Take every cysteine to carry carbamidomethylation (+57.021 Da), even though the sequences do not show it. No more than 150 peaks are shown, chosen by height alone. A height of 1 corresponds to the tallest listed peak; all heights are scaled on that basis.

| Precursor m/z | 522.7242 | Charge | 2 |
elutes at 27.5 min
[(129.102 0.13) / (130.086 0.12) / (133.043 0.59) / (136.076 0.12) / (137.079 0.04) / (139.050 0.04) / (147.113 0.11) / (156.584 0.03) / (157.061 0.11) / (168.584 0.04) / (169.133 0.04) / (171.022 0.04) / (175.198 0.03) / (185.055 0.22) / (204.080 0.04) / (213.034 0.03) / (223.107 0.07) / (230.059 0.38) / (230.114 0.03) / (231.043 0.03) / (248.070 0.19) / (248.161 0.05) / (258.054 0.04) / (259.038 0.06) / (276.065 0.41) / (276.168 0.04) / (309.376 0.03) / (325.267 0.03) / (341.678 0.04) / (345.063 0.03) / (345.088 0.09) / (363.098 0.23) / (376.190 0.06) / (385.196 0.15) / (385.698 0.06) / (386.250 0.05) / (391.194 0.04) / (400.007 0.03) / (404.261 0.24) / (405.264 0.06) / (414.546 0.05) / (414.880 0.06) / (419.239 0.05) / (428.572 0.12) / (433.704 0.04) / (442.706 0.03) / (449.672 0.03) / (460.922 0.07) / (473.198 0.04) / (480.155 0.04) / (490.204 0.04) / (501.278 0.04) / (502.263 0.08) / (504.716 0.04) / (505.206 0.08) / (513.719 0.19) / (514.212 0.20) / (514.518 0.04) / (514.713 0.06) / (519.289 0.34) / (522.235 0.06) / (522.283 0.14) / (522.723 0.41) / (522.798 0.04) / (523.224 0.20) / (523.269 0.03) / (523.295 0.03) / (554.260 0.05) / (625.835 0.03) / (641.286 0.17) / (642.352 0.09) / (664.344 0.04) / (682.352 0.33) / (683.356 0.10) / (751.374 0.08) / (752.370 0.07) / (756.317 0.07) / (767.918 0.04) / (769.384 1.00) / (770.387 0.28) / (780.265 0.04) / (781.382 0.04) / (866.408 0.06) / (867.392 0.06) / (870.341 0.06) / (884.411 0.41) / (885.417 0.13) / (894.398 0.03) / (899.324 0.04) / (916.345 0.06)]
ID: CDSYDRTK
Assignment confidence: very high
Other contenders: n/a
Formula: C41H65N13O17S
Explained intensity: 69%
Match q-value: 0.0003
Source protein: Protein purity of essence (LOC113494523, A0A7E5VK81)
Location: 4225-4232
Species: Trichoplusia ni
Order taken from the database: none
Fragment assignments: {"129.102": "y1-18", "130.086": "y1-17", "133.043": "a1", "136.076": "imm. Y", "147.113": "y1", "248.070": "a2", "248.161": "y2", "258.054": "b2-18", "276.065": "b2", "341.678": "y5(2+)", "345.088": "b3-18", "363.098": "b3", "376.190": "y6-18(2+)", "385.196": "y6(2+)", "385.698": "y6(2+)+i", "386.250": "y3-18", "404.261": "y3", "405.264": "y3+i", "433.704": "y7-18(2+)", "442.706": "y7(2+)", "449.672": "b7(2+)", "501.278": "y4-18", "502.263": "y4-17", "513.719": "p-18(2+)", "514.212": "p-17(2+)", "514.713": "p-17(2+)+i", "519.289": "y4", "522.723": "p(2+)", "523.224": "p(2+)+i", "664.344": "y5-18", "682.352": "y5", "683.356": "y5+i", "751.374": "y6-18", "769.384": "y6", "770.387": "y6+i", "780.265": "b6-17", "866.408": "y7-18", "867.392": "y7-17", "884.411": "y7", "885.417": "y7+i"}

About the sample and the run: Taxon: Trichoplusia ni. Sample details: strain: High Five cells; material: purified recombinant human UBR4/KCMF1/CALM1 complex with copurified insect proteins; extract: HisTrap affinity and size-exclusion purification. The sample was digested using trypsin. Instrument: Orbitrap Exploris 480 (fragmentation by HCD).